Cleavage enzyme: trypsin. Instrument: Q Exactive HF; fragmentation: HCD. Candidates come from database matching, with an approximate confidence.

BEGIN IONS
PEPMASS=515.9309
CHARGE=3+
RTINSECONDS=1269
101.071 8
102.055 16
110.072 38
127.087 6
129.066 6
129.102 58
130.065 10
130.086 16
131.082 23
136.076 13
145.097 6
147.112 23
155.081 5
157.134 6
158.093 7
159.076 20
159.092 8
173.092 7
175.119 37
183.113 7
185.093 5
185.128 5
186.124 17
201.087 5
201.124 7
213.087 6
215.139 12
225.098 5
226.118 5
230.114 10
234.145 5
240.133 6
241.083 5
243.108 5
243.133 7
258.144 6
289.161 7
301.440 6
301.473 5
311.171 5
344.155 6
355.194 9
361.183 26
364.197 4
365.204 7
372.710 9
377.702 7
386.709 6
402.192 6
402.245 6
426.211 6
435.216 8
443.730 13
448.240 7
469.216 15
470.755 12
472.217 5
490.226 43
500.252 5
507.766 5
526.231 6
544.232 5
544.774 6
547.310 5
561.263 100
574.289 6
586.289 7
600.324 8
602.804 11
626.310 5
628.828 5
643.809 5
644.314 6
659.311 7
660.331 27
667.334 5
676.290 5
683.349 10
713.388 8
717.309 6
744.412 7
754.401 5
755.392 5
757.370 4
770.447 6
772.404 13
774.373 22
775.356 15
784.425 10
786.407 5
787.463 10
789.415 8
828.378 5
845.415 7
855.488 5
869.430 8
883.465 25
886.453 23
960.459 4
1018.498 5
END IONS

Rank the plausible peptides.
RKWETANVAEGER - very strong, 99%

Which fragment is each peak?
102.055 [E immonium]; 158.093 [y1-17]; 159.092 [W immonium]; 175.119 [y1]; 344.155 [y3-17]; 361.183 [y3]; 377.702 [b6-18^2]; 386.709 [b6^2]; 435.216 [b7-17^2]; 443.730 [b7^2]; 472.217 [y4-18]; 490.226 [y4]; 544.232 [y5-17]; 561.263 [y5]; 600.324 [b4]; 660.331 [y6]; 744.412 [a6]; 754.401 [b6-18]; 772.404 [b6]; 774.373 [y7]; 828.378 [y8-17]; 845.415 [y8]; 869.430 [b7-17]; 886.453 [b7]

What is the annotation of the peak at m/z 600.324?
The ion at m/z 600.324 is b4, corresponding to the first 4 residues (RKWE), charge 1+.

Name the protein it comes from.
MHC class I antigen heavy chain (Q95HD5), residues 139 to 151; it is shared, with other genes numbering 3.

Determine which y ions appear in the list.
y1, y3, y4, y5, y6, y7 and y8.